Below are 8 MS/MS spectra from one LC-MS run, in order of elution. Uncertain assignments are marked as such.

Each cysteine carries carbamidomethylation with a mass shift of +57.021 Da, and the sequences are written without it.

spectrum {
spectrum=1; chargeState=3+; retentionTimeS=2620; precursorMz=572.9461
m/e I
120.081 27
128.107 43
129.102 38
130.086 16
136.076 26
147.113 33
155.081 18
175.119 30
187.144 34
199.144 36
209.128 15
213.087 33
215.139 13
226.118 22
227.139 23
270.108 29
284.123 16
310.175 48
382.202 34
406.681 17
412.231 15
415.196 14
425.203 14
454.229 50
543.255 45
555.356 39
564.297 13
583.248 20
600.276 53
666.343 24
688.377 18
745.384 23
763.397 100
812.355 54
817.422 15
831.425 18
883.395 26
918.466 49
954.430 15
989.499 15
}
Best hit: unidentified

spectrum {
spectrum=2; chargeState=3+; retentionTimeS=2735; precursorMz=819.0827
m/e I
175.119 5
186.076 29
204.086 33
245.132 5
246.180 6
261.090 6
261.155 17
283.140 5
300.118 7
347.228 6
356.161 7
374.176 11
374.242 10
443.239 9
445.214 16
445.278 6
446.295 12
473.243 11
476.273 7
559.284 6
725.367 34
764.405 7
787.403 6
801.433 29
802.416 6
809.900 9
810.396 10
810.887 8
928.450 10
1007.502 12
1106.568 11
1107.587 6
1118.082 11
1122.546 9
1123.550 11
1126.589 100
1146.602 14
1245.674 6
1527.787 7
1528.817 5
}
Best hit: no peptide assigned

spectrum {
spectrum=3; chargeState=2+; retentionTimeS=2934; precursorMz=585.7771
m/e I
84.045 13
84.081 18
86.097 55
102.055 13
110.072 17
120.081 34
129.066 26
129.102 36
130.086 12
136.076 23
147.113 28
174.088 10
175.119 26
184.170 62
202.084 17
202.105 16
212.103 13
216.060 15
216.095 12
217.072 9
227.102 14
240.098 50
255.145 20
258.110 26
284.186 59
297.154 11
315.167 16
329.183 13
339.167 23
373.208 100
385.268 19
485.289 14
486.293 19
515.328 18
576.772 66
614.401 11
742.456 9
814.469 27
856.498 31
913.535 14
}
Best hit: unassigned

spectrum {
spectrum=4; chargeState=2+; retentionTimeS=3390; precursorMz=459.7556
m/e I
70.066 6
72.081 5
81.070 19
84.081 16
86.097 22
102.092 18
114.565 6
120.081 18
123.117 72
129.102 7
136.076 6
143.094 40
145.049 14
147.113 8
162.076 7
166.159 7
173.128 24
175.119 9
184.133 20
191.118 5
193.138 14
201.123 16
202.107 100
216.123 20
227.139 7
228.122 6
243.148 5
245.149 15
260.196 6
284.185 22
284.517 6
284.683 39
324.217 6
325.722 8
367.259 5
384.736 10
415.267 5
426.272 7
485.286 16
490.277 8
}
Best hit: SLEVPAFR
Posterior probability: 35%
Competing matches: none
Marked peaks: Imm-P 70.066; Imm-V 72.081; Imm-L/I 86.097; Imm-F 120.081; a_2 173.128; y_1 175.119; b_2 201.123; y_4 490.277

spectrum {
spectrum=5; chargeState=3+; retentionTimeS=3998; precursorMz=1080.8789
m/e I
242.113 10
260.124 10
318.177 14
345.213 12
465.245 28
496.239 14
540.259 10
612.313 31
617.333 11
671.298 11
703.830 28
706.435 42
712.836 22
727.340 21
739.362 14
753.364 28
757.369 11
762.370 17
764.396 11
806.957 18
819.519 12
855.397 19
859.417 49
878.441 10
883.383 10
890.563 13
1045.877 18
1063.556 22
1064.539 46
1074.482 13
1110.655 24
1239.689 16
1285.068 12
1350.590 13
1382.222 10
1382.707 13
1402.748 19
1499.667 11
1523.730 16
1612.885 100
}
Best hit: not identified

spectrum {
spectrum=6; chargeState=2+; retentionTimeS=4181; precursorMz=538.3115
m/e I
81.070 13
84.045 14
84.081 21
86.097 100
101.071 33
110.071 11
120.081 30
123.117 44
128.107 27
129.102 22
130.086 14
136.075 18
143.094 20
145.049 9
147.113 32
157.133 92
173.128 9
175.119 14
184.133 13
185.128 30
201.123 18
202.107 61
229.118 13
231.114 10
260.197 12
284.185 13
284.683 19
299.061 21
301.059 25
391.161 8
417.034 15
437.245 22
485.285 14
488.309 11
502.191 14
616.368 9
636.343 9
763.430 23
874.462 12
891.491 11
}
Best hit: ALQFQDLIK
Posterior probability: 95%
Competing matches: none
Modifications: none
Mass error: +1.0 ppm
Share of listed intensity explained: 58%
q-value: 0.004
Marked peaks: Imm-Q-NH3 84.045; Imm-K-NH3 84.081; Imm-L/I 86.097; Imm-Q 101.071; Imm-F 120.081; y_1-H2O 129.102; y_1-NH3 130.086; y_1 147.113; a_2 157.133; b_2 185.128; int DL-CO 201.123; int DL 229.118; y_2 260.197; int FQD 391.161; y_7-H2O++ 437.245; y_4 488.309; y_5 616.368; y_6 763.430; y_7-NH3 874.462; y_7 891.491

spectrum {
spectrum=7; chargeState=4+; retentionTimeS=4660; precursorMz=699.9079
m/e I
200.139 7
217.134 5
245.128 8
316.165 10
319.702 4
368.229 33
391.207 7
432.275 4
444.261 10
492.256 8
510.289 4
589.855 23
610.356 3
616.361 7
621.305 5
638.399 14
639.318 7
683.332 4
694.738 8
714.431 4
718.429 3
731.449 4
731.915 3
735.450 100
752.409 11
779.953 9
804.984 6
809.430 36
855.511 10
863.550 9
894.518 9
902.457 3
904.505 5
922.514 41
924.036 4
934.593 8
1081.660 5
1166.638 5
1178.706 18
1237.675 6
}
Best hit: unknown

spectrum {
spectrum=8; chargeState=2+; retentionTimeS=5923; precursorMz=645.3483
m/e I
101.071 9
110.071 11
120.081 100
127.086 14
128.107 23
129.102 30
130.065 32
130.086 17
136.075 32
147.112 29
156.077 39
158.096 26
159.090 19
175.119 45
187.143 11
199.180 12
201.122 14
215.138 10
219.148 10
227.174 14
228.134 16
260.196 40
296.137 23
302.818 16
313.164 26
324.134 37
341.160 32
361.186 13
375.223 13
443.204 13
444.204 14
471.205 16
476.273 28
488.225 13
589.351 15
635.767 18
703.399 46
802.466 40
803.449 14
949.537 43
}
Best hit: no peptide assigned

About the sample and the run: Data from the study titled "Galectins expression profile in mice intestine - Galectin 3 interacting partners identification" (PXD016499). Origin (species): Mus musculus. The proteins were cleaved with trypsin. Fragmentation was carried out by HCD.